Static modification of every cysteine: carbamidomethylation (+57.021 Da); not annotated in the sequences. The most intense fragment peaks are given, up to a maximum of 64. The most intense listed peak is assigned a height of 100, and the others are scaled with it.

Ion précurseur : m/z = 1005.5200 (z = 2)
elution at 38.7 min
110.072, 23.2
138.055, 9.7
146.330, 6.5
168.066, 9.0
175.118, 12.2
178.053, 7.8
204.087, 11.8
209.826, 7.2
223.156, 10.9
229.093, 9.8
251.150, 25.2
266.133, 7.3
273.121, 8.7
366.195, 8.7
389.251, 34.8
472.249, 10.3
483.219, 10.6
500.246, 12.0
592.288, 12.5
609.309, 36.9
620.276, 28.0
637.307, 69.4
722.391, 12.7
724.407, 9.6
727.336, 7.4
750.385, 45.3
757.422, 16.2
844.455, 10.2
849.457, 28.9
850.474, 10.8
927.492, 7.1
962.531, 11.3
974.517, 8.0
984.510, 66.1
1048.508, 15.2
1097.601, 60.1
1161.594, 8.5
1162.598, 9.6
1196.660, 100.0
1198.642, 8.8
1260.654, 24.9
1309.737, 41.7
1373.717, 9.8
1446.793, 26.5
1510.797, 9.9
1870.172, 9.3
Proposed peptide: SANNLHIVLGM(+15.99)SPVGDTLR
Probability correct: 90%
Mods: oxidation on M11
Elemental formula: C85H144N26O28S
Monoisotopic mass: 2009.0364 Da
Precursor error: -5.5 ppm
Bonds covered: 10 of 18
Annotated peaks: y1 (175.12), y3 (389.25), y7 (757.42), y8 (844.46), y10 (1048.51), y11 (1161.59), y12 (1260.65), y14 (1510.80), b3 (273.12), b5 (500.25), b6 (637.31), b7 (750.39), b8 (849.46), b9 (962.53), y9-64 (927.49), y10-64 (984.51), y11-64 (1097.60), y12-64 (1196.66), b5-17 (483.22), b6-17 (620.28), a5 (472.25), a6 (609.31), a7 (722.39), H immonium (110.07), y11 M+1 (1162.60)

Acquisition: Derived from Homo sapiens. The enzyme used for digestion was trypsin. The data were collected using HCD fragmentation.